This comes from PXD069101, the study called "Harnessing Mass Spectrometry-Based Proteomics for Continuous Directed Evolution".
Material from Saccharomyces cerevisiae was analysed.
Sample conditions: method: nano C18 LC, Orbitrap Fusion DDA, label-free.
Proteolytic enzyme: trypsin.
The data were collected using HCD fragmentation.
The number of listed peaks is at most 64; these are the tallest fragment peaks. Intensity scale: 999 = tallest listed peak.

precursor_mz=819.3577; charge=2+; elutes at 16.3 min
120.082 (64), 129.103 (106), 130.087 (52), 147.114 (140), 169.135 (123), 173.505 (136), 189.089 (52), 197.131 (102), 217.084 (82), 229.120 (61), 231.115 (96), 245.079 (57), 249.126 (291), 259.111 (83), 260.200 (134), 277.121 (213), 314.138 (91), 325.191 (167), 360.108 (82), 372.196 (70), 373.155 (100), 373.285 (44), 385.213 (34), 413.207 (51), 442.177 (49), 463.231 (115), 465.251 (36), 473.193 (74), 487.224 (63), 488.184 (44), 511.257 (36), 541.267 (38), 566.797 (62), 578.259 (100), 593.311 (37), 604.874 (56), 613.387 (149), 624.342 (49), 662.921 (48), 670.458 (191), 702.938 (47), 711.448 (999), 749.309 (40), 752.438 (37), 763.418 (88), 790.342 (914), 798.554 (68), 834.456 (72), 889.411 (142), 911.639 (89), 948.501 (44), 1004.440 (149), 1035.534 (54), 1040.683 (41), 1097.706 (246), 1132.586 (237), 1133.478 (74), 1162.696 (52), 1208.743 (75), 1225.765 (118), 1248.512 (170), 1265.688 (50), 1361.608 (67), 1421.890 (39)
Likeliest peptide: EFLDEDVPDDSSNR
Est. probability: 99%
Mods: none | Chemical formula: C67H100N18O30 | Calculated mass: 1636.6853 Da | Error: +9.5 ppm | Intensity explained: 36% | Bonds covered: 8 of 13 | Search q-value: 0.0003 | Source protein: Zuotin (ZUO1, P32527) | Residues: 234-247 | Organism: Saccharomyces cerevisiae | Observed mass: 1636.701 Da | Specificity: one end was not made by the enzyme | Residues whose order the peaks leave open: E1-F2, P8-D9, S11-R14
Fragment assignments:
120.082 64 imm F
129.103 106 n/a
130.087 52 n/a
147.114 140 n/a
169.135 123 n/a
173.505 136 n/a
189.089 52 n/a
197.131 102 n/a
217.084 82 n/a
229.120 61 n/a
231.115 96 n/a
245.079 57 n/a
249.126 291 a2
259.111 83 b2-H2O
260.200 134 n/a
277.121 213 b2
314.138 91 n/a
325.191 167 n/a
360.108 82 int(DED)
372.196 70 b3-H2O
373.155 100 n/a
373.285 44 n/a
385.213 34 n/a
413.207 51 n/a
442.177 49 n/a
463.231 115 y4
465.251 36 n/a
473.193 74 int(LDED)
487.224 63 b4-H2O
488.184 44 n/a
511.257 36 n/a
541.267 38 n/a
566.797 62 n/a
578.259 100 y5
593.311 37 n/a
604.874 56 n/a
613.387 149 n/a
624.342 49 n/a
662.921 48 n/a
670.458 191 n/a
702.938 47 n/a
711.448 999 n/a
749.309 40 b6
752.438 37 n/a
763.418 88 n/a
790.342 914 y7
798.554 68 n/a
834.456 72 n/a
889.411 142 y8
911.639 89 n/a
948.501 44 n/a
1004.440 149 y9
1035.534 54 n/a
1040.683 41 n/a
1097.706 246 n/a
1132.586 237 n/a
1133.478 74 y10
1162.696 52 n/a
1208.743 75 n/a
1225.765 118 n/a
1248.512 170 y11
1265.688 50 n/a
1361.608 67 y12
1421.890 39 n/a